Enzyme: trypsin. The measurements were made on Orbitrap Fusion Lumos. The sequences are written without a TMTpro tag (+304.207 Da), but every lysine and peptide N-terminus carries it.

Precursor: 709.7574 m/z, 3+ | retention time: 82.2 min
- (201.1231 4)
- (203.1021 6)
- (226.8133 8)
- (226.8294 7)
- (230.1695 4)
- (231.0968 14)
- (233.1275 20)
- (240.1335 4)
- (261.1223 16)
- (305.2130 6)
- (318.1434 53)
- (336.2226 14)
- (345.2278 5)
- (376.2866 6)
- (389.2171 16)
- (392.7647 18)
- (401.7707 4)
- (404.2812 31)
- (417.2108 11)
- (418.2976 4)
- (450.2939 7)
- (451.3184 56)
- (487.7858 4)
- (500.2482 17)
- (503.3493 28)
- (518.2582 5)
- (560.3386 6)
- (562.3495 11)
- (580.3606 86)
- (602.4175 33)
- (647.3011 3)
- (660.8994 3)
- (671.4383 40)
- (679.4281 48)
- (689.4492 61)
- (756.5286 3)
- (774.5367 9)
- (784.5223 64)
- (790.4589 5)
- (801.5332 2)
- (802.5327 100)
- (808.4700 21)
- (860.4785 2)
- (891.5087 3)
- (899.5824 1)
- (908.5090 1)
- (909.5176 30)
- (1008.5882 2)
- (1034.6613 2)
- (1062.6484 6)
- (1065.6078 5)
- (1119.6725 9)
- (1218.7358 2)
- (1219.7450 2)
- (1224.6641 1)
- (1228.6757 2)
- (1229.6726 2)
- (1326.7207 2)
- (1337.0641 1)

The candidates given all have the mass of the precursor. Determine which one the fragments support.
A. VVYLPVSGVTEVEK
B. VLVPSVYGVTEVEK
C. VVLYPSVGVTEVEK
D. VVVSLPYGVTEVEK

D fits best. Matched ions (b and y): 12 for A, 13 for B, 12 for C and 17 for D.

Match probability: 99%
Annotated peaks: 802.5327 (b5); 580.3606 (y2); 784.5223 (b5-H2O); 689.4492 (b4); 451.3184 (y1); 318.1434 (int. PYG); 679.4281 (y3); 671.4383 (b4-H2O); 602.4175 (b3); 404.2812 (b1); 909.5176 (y5); 503.3493 (b2); 808.4700 (y4); 233.1275 (int. PY-CO); 261.1223 (int. PY); 231.0968 (int. TE); 417.2108 (int. PYGV); 562.3495 (y2-H2O); 774.5367 (a5); 1119.6725 (b8); 305.2130 (cleaved tag); 376.2866 (a1); 1062.6484 (b7); 203.1021 (int. TE-CO); 1065.6078 (y7); 790.4589 (y4-H2O); 518.2582 (int. PYGVT); 201.1231 (int. SL); 647.3011 (int. PYGVTE); 891.5087 (y5-H2O); 1008.5882 (y6); 1219.7450 (b9 M+1); 1229.6726 (y8 M+1); 1228.6757 (y8); 1218.7358 (b9); 899.5824 (b6)